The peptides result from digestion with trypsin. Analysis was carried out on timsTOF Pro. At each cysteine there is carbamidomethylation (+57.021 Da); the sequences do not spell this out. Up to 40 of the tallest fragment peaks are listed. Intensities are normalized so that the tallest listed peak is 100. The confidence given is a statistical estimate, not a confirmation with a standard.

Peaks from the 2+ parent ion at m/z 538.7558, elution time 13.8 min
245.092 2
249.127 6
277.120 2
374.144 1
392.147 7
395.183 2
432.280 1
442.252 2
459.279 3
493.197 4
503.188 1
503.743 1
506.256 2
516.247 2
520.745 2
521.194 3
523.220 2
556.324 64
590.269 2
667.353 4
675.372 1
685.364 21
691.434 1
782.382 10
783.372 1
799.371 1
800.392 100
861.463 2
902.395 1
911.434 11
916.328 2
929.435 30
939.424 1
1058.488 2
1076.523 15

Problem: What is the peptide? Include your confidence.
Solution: FEDEPNGLR
Estimated probability: 99%

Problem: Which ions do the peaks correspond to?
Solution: 556.32 [y5]; 685.36 [y6]; 800.39 [y7]; 929.44 [y8]; 277.12 [b2]; 392.15 [b3]; 521.19 [b4]; 902.40 [b8]; 667.35 [y6-18]; 782.38 [y7-18]; 783.37 [y7-17]; 911.43 [y8-18]; 249.13 [a2]; 493.20 [a4]